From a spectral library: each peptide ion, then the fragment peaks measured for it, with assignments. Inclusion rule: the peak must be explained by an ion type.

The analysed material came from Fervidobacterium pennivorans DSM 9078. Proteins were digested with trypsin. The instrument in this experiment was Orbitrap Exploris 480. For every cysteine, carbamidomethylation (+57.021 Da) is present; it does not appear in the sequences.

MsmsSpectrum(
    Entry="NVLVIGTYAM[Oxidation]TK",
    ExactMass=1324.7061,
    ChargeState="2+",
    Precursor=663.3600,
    peakList=[(129.102,441,"y(1)-H2O"),(130.086,106,"y(1)-NH3"),(136.075,340,"immonium Y"),(147.113,234,"y(1)"),(186.123,999,"a(2)"),(214.118,912,"b(2)"),(248.161,99,"y(2)"),(254.150,120,"internal IGT-H2O"),(270.181,446,"internal VIG"),(272.160,119,"internal IGT"),(327.202,689,"b(3)"),(395.193,93,"y(3)"),(426.272,160,"b(4)"),(466.233,109,"y(4)"),(723.365,253,"y(7)-CH4SO"),(787.363,383,"y(7)"),(836.449,337,"y(8)-CH4SO"),(900.448,421,"y(8)"),(999.513,212,"y(9)"),(1048.603,161,"y(10)-CH4SO"),(1112.605,172,"y(10)")]
)
Match probability: 99%

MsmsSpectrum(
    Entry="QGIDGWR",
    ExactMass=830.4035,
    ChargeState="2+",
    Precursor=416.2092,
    peakList=[(143.118,133,"internal GI-CO"),(158.092,292,"a(2)"),(159.092,127,"immonium W"),(168.077,363,"b(2)-H2O"),(169.061,150,"b(2)-NH3"),(171.113,49,"internal GI"),(175.119,831,"y(1)"),(186.088,111,"b(2)"),(244.108,52,"internal GW"),(271.176,45,"a(3)"),(281.161,72,"b(3)-H2O"),(282.144,71,"b(3)-NH3"),(344.172,74,"y(2)-NH3"),(396.187,134,"b(4)-H2O"),(407.203,772,"prec-H2O^2"),(418.219,999,"y(3)"),(453.208,50,"b(5)-H2O"),(515.235,160,"y(4)-H2O"),(533.246,825,"y(4)"),(646.331,217,"y(5)"),(703.352,223,"y(6)")]
)
Match probability: 99%

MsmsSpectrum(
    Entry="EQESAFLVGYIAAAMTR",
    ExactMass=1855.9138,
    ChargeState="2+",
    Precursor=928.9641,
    peakList=[(120.081,396,"immonium F"),(136.076,444,"immonium Y"),(175.119,333,"y(1)"),(240.098,280,"b(2)-H2O"),(258.109,211,"b(2)"),(332.198,92,"internal AFL"),(369.137,101,"b(3)-H2O"),(431.268,91,"internal AFLV"),(527.205,100,"b(5)-H2O"),(620.319,156,"y(6)"),(733.405,119,"y(7)"),(896.467,151,"y(8)"),(953.486,999,"y(9)"),(1052.556,555,"y(10)"),(1165.636,478,"y(11)"),(1312.708,383,"y(12)"),(1383.740,123,"y(13)"),(1470.779,139,"y(14)"),(1599.825,113,"y(15)")]
)
Match probability: 99%